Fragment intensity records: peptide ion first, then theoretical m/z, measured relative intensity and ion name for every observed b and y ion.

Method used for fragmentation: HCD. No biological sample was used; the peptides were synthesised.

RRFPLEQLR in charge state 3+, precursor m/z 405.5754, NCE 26
157.108 13 b2^2
175.119 48 y1
230.643 17 b3^2
279.169 2 b4^2
288.203 13 y2
313.210 7 b2
335.711 6 b5^2
378.224 11 y6^2
400.232 100 b6^2
416.262 51 y3
451.758 4 y7^2
464.262 58 b7^2
520.804 44 b8^2
529.809 39 y8^2
545.304 70 y4
658.388 13 y5
755.441 23 y6
902.509 6 y7

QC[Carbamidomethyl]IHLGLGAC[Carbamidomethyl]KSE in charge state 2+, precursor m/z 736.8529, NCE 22
235.092 9 y2
289.096 29 b2
363.187 22 y3
402.181 22 b3
523.218 34 y4
536.266 10 y10^2
539.240 32 b4
594.255 37 y5
619.810 100 b11^2
651.277 57 y6
652.324 51 b5
663.326 96 b12^2
672.824 26 y12^2
709.345 12 b6
764.361 10 y7
821.382 88 y8
934.466 45 y9
950.488 25 b9
1071.525 41 y10
1110.518 25 b10
1184.609 9 y11

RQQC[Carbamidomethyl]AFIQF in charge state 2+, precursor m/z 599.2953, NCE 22
166.086 10 y1
285.167 1 b2
294.145 40 y2
322.650 6 b5^2
396.185 28 b6^2
407.229 9 y3
413.226 4 b3
452.727 36 b7^2
516.756 24 b8^2
554.297 3 y4
573.256 4 b4
644.293 22 b5
785.365 1 y6
791.362 84 b6
904.446 100 b7
1032.504 19 b8

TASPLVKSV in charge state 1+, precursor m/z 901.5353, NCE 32
173.092 9 b2
205.118 3 y2
260.124 19 b3
333.213 93 y3
357.177 24 b4
432.282 31 y4
470.261 100 b5
569.329 68 b6
642.419 76 y6
697.424 9 b7
729.451 20 y7
784.456 43 b8

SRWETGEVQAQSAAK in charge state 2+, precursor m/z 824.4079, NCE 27
147.113 64 y1
218.150 98 y2
244.140 25 b2
289.187 48 y3
376.219 84 y4
504.278 36 y5
537.254 25 b9^2
559.262 44 b4
572.773 42 b10^2
575.315 45 y6
636.802 32 b11^2
660.310 17 b5
680.318 54 b12^2
703.373 32 y7
715.837 18 b13^2
751.355 36 b14^2
846.374 72 b7
945.442 63 b8
988.506 21 y10
1073.501 95 b9
1089.553 29 y11
1144.538 74 b10
1218.596 17 y12
1272.597 68 b11
1359.629 25 b12
1404.675 47 y13
1430.666 88 b13
1501.703 100 b14

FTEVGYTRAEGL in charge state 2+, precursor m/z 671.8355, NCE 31
132.102 11 y1
249.123 12 b2
378.166 13 b3
646.352 16 y6
809.415 13 y7
866.437 100 y8
965.505 45 y9
1094.548 35 y10

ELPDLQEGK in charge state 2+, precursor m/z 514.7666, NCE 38
147.113 60 y1
204.134 45 y2
243.134 15 b2
333.177 34 y3
393.703 100 y7^2
455.214 7 b4
461.235 23 y4
574.320 69 y5
689.346 85 y6
786.399 100 y7

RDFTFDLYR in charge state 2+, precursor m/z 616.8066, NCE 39
175.119 64 y1
272.135 15 b2
338.182 6 y2
419.204 3 b3
451.266 56 y3
520.251 8 b4
566.293 5 y4
667.320 8 b5
713.362 8 y5
782.347 100 b6
814.409 10 y6
895.431 16 b7
961.478 18 y7
1058.494 6 b8
1076.505 14 y8

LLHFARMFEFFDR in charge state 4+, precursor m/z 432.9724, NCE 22
175.119 11 y1
219.111 10 y3^2
227.175 3 b2
290.146 39 y2
292.645 7 y4^2
364.234 6 b3
369.724 2 b6^2
382.536 9 b9^3
435.244 7 b7^2
437.214 66 y3
501.571 7 y11^3
508.779 16 b8^2
511.303 1 b4
539.266 20 y12^3
573.300 100 b9^2
584.283 17 y4
609.790 1 y9^2
646.834 22 b10^2
683.324 6 y10^2
869.481 1 b7
1145.592 4 b9

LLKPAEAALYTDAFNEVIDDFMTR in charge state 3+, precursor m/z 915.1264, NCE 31
175.119 23 y1
227.175 16 b2
276.167 12 y2
355.270 4 b3
397.742 4 b8^2
407.207 11 y3
454.284 5 b9^2
554.276 52 y4
643.853 6 b12^2
652.403 6 b6
669.302 39 y5
723.440 11 b7
784.329 56 y6
794.477 26 b8
874.449 7 b16^2
897.413 100 y7
907.561 27 b9
996.482 56 y8
1070.625 10 b10
1125.525 21 y9
1171.672 6 b11
1239.567 35 y10
1357.736 9 b13
1386.636 14 y11
1504.805 3 b14
1572.700 4 y13
1673.748 4 y14

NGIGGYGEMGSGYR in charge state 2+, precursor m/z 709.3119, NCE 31
172.072 33 b2
175.119 7 y1
285.156 28 b3
338.182 1 y2
342.177 1 b4
395.204 3 y3
482.236 2 y4
510.216 1 y9^2
539.257 10 y5
567.238 1 y11^2
623.780 1 y12^2
670.298 14 y6
799.340 6 y7
856.362 35 y8
1019.425 10 y9
1076.447 19 y10
1133.468 100 y11
1246.552 2 y12

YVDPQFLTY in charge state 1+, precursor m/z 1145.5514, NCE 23
263.139 1 b2
283.129 1 y2
378.166 2 b3
396.213 1 y3
475.219 1 b4
543.281 2 y4
603.277 17 b5
671.340 2 y5
750.346 52 b6
768.393 64 y6
863.430 100 b7
883.420 18 y7
964.477 48 b8
982.488 1 y8

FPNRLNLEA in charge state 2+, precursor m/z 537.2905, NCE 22
219.098 8 y2
245.128 4 b2
332.182 4 y3
359.171 1 b3
371.703 3 b6^2
415.230 1 y7^2
428.245 14 b7^2
446.225 1 y4
463.756 27 y8^2
492.767 100 b8^2
515.273 3 b4
559.309 1 y5
628.357 4 b5
715.410 1 y6
742.399 9 b6
829.453 7 y7
855.484 21 b7
926.505 5 y8
984.526 2 b8